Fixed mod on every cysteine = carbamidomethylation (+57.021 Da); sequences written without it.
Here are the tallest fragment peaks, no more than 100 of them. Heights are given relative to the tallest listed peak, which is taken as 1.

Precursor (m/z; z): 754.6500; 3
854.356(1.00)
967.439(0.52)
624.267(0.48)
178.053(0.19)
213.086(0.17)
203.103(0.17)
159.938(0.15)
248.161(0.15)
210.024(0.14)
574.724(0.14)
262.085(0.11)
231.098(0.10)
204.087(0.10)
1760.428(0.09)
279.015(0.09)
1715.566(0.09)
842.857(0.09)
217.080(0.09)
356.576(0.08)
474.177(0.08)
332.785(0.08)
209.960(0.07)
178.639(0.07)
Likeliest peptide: ETTCSKESNEELTESCETK (90%)
Mass error: -1.3 ppm; Intensity explained: 65%; Bonds covered: 5 of 18; Protein match: Kininogen-1 (KNG1, P01042); Protein positions: 325-343
Annotation: 854.356 y7 | 967.439 y8 | 624.267 y5 | 213.086 b2-H2O | 203.103 a2 | 248.161 y2 | 262.085 internal-TC | 231.098 b2 | 217.080 internal-ES

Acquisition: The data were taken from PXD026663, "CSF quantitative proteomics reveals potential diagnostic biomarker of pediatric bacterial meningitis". The sample derives from Homo sapiens. Sample details: material: cerebrospinal fluid. The peptides come from proteins digested with trypsin. Recorded on Q Exactive. Multiply charged fragments may be listed at their singly charged m/z, since the data were charge-deconvoluted.